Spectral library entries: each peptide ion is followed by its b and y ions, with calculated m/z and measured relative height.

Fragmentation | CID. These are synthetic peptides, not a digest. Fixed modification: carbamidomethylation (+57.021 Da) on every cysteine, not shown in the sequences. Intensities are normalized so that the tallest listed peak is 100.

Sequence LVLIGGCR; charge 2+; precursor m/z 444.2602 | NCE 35
175.12 3 y1+
213.16 48 b2+
281.64 5 y5++
326.24 55 b3+
335.15 1 y2+
338.18 23 y6++
387.72 1 y7++
392.17 16 y3+
439.33 1 b4+
449.19 18 y4+
496.35 12 b5+
553.37 1 b6+
562.28 45 y5+
675.36 100 y6+
713.40 1 b7+
774.43 2 y7+

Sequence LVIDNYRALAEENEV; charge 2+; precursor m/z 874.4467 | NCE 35
247.13 1 y2+
326.24 1 b3+
361.17 5 y3+
441.27 2 b4+
473.26 2 b8++
490.21 8 y4+
515.76 1 y9++
529.80 1 b9++
555.31 3 b5+
565.32 1 b10++
597.29 1 y10++
619.26 12 y5+
629.84 2 b11++
654.31 1 y11++
690.29 21 y6+
694.36 4 b12++
711.83 1 y12++
718.38 3 b6+
751.39 13 b13++
768.37 11 y13++
803.38 6 y7+
815.91 100 b14++
817.90 3 y14++
874.42 1 y8+
874.48 1 b7+
945.52 12 b8+
1030.52 9 y9+
1058.60 72 b9+
1129.64 56 b10+
1193.58 5 y10+
1258.68 45 b11+
1307.62 4 y11+
1387.72 22 b12+
1422.65 6 y12+
1501.76 4 b13+
1535.73 3 y13+
1630.81 1 b14+

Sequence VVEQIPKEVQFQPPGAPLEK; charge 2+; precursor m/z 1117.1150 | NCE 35
328.19 1 b3+
389.24 1 y3+
456.25 5 b4+
486.29 21 y4+
542.30 1 y10++
557.33 2 y5+
569.33 8 b5+
575.83 1 b10++
606.32 1 y11++
614.35 6 y6+
649.36 1 b11++
666.38 1 b6+
711.40 10 y7+
713.39 1 b12++
720.38 1 y13++
761.92 1 b13++
784.43 1 y14++
794.48 1 b7+
808.46 100 y8+
810.44 2 b14++
832.95 21 y15++
838.95 1 b15++
874.47 2 b16++
889.50 6 y16++
923.52 5 b8+
936.51 5 y9+
953.53 8 y17++
1022.59 6 b9+
1044.06 4 b19++
1067.58 3 y19++
1083.58 9 y10+
1150.65 3 b10+
1211.64 8 y11+
1297.72 6 b11+
1310.71 11 y12+
1425.77 42 b12+
1439.75 7 y13+
1522.83 4 b13+
1567.85 2 y14+
1619.88 1 b14+
1664.90 60 y15+
1676.90 2 b15+
1747.94 11 b16+
1777.98 3 y16+

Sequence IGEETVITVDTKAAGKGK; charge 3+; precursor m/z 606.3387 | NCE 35
171.11 1 b2+
195.13 1 y4++
204.13 1 y2+
266.17 1 y6++
300.16 3 b3+
330.21 1 y7++
332.23 1 y3+
380.74 6 y8++
389.25 1 y4+
429.20 5 b4+
438.25 3 y9++
460.29 1 y5+
487.79 4 y10++
530.25 2 b5+
531.32 4 y6+
538.31 15 y11++
594.85 29 y12++
629.31 4 b6+
643.85 1 b12++
644.39 12 y13++
659.42 1 y7+
679.36 1 b13++
694.91 34 y14++
742.40 2 b7+
743.39 1 b15++
759.43 35 y15++
760.47 7 y8+
807.44 1 b16++
823.95 47 y16++
835.95 2 b17++
843.45 22 b8+
852.46 100 y17++
875.49 1 y9+
942.51 1 b9+
974.56 1 y10+
1057.54 1 b10+
1075.61 1 y11+
1188.69 1 y12+
1286.68 1 b12+
1287.76 1 y13+
1357.72 1 b13+
1428.76 1 b14+
1485.78 1 b15+

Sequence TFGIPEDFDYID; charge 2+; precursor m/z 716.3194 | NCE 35
247.13 6 y2+
249.12 7 b2+
306.14 16 b3+
410.19 3 y3+
419.23 39 b4+
516.28 1 b5+
525.22 7 y4+
645.32 9 b6+
672.29 12 y5+
760.35 7 b7+
787.31 5 y6+
907.42 12 b8+
1013.41 100 y8+
1022.45 9 b9+
1126.49 1 y9+
1183.52 1 y10+
1185.51 73 b10+
1298.59 6 b11+